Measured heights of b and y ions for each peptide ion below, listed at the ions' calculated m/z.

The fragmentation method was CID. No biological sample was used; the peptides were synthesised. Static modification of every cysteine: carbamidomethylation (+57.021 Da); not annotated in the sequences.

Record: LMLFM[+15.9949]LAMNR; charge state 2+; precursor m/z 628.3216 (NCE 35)
(175.119,1) = y1+, (245.132,36) = b2+, (289.162,26) = y2+, (358.216,27) = b3+, (376.183,5) = y6++,
(420.202,84) = y3+, (449.717,10) = y7++, (491.239,63) = y4+, (505.284,14) = b4+, (506.259,87) = y8++,
(571.780,26) = y9++, (604.324,54) = y5+, (652.320,20) = b5+, (751.359,65) = y6+, (765.404,33) = b6+,
(836.441,57) = b7+, (898.427,96) = y7+, (967.481,28) = b8+, (1011.511,100) = y8+, (1081.524,11) = b9+,
(1142.552,4) = y9+

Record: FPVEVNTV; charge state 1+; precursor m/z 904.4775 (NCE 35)
(333.177,3) = y3+, (344.197,9) = b3+, (432.245,1) = y4+, (473.239,65) = b4+, (561.288,10) = y5+,
(572.308,100) = b5+, (660.356,3) = y6+, (686.351,70) = b6+, (757.409,13) = y7+, (787.398,64) = b7+

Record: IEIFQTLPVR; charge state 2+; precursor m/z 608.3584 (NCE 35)
(175.119,2) = y1+, (243.134,33) = b2+, (274.187,1) = y2+, (293.190,1) = y5++, (356.218,18) = b3+,
(357.219,4) = y6++, (371.240,100) = y3+, (430.753,2) = y7++, (484.324,33) = y4+, (487.295,18) = y8++,
(503.286,10) = b4+, (585.372,44) = y5+, (631.345,12) = b5+, (713.430,37) = y6+, (732.393,17) = b6+,
(845.477,38) = b7+, (860.499,48) = y7+, (942.529,1) = b8+, (973.583,51) = y8+, (1041.598,3) = b9+,
(1102.625,2) = y9+

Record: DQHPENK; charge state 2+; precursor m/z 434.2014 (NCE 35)
(147.113,9) = y1+, (244.093,21) = b2+, (244.129,21) = y4++, (261.156,41) = y2+, (312.659,11) = y5++,
(361.149,4) = b6++, (376.688,80) = y6++, (381.152,58) = b3+, (390.198,17) = y3+, (478.204,5) = b4+,
(487.251,100) = y4+, (607.247,64) = b5+, (624.310,59) = y5+, (721.290,19) = b6+

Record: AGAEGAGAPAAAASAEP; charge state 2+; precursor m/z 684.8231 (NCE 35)
(200.103,1) = b3+, (245.113,4) = y2+, (316.150,1) = y3+, (329.146,5) = b4+, (386.167,1) = b5+,
(403.182,4) = y4+, (457.204,7) = b6+, (474.219,4) = y5+, (514.226,5) = b7+, (545.257,5) = y6+,
(585.263,50) = b8+, (616.294,4) = y7+, (753.353,7) = b10+, (784.384,38) = y9+, (824.390,12) = b11+,
(855.421,3) = y10+, (895.427,13) = b12+, (912.442,6) = y11+, (966.464,21) = b13+, (983.479,1) = y12+,
(1040.501,3) = y13+, (1053.496,9) = b14+, (1124.533,21) = b15+, (1169.543,1) = y14+, (1253.576,100) = b16+

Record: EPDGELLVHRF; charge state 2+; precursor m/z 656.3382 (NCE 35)
(227.103,2) = b2+, (322.187,39) = y2+, (336.203,2) = y5++, (342.130,2) = b3+, (392.745,3) = y6++,
(399.151,5) = b4+, (457.266,4) = y7++, (459.246,100) = y3+, (485.777,91) = y8++, (528.194,10) = b5+,
(543.291,38) = y9++, (558.315,72) = y4+, (573.799,75) = b10++, (591.817,86) = y10++, (641.278,10) = b6+,
(671.399,46) = y5+, (754.362,12) = b7+, (784.483,33) = y6+, (853.430,20) = b8+, (913.525,8) = y7+,
(970.547,16) = y8+, (990.489,14) = b9+, (1085.574,3) = y9+, (1182.627,1) = y10+

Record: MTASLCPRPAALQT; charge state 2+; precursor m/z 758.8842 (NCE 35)
(233.095,1) = b2+, (248.124,3) = y2+, (304.133,1) = b3+, (361.208,4) = y3+, (391.165,1) = b4+,
(427.248,1) = y8++, (432.245,2) = y4+, (459.220,1) = b8++, (503.282,1) = y5+, (504.249,5) = b5+,
(507.263,1) = y9++, (507.747,1) = b9++, (543.265,2) = b10++, (563.805,2) = y10++, (578.784,3) = b11++,
(600.335,18) = y6+, (607.322,4) = y11++, (635.326,6) = b12++, (642.840,8) = y12++, (664.279,38) = b6+,
(699.355,66) = b13++, (853.489,100) = y8+, (917.433,27) = b8+, (1013.520,25) = y9+, (1014.486,6) = b9+,
(1085.523,8) = b10+, (1126.604,5) = y10+, (1156.560,30) = b11+, (1213.636,3) = y11+, (1269.644,22) = b12+,
(1284.673,1) = y12+, (1385.721,1) = y13+, (1397.703,1) = b13+